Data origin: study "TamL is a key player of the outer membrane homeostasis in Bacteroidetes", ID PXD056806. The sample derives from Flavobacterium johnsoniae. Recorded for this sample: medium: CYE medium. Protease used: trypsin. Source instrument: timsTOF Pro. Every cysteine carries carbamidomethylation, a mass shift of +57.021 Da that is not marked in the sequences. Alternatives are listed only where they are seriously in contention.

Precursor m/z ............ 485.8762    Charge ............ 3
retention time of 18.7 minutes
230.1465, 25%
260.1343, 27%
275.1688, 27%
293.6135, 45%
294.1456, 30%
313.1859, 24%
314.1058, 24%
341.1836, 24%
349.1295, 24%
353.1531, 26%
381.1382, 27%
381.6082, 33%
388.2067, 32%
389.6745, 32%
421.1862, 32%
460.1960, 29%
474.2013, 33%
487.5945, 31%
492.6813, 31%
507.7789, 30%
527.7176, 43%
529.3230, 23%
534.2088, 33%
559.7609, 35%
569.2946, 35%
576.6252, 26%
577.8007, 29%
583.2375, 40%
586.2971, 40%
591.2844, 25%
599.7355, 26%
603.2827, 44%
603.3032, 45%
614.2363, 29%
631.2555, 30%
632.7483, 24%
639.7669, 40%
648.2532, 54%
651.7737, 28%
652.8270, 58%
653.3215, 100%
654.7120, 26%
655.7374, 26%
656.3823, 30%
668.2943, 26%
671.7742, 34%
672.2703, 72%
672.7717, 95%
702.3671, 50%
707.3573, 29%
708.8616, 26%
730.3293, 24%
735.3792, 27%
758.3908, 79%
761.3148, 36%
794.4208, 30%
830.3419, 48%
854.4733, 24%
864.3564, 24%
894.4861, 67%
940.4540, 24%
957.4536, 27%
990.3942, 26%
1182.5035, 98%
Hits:
  ICGASHYNMQM(+15.99)K	more likely than not
  ICGASHYNM(+15.99)QMK	less likely
These differ only in where the modification sits.
Precursor neutral mass: 1454.607 Da
Peak annotations (first sequence): 230.1465 (y2-CH4SO), 294.1456 (y2), 527.7176 (y8^2), 583.2375 (y10-NH3^2), 603.2827 (y5-CH4SO), 639.7669 (y11-CH4SO^2), 671.7742 (y11^2), 830.3419 (y6), 1182.5035 (y10)